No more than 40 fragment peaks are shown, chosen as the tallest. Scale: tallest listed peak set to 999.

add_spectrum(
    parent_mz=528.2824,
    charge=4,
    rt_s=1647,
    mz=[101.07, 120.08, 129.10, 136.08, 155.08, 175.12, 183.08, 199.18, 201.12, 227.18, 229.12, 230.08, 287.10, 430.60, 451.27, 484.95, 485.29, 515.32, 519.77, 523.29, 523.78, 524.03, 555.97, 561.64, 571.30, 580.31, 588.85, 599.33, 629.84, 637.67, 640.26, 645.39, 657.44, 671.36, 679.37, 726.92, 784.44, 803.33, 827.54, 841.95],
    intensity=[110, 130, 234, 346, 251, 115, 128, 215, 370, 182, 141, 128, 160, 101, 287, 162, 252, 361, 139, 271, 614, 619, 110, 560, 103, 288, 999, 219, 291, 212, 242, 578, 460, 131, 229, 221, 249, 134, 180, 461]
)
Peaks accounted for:
  101.07 a1
  120.08 imm(F)
  136.08 imm(Y)
  175.12 y1
  183.08 b2-NH3
  201.12 internal-DL-CO
  229.12 internal-DL
  430.60 y10+++
  451.27 y7++
  484.95 y11+++
  485.29 internal-EAKR
  515.32 y8++
  523.29 y12+++
  523.78 precursor-H2O++++
  524.03 precursor-H2O++++ M+1
  561.64 y13+++
  588.85 y9++
  599.33 y14+++
  637.67 y15+++
  640.26 b6-H2O
  645.39 y10++
  726.92 y11++
  784.44 y12++
  803.33 b7-H2O
  841.95 y13++
Suggested sequence: QADLDDYLFKLEEAKRR, secure
Formula: C93H148N26O30
Precursor mass error: +7.1 ppm
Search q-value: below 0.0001
From protein: Threonine--tRNA ligase (thrS, A0A8S0Y1T8)
Position in protein: 225-241
Taxon: Acididesulfobacillus acetoxydans
Measured neutral mass: 2109.100 Da
Residues whose order the peaks leave open: Q1-A2, L11-R16

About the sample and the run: Sample organism: Acididesulfobacillus acetoxydans. Sample details: strain: DSM 29876; material: cells; medium: anoxic basal medium with glycerol and yeast extract; time: mid-exponential phase; treatment: sulfate as electron acceptor (20 mM sulfate). Digestion of the proteins employed trypsin. MS2 spectra: HCD, acquired on Orbitrap Exploris 480.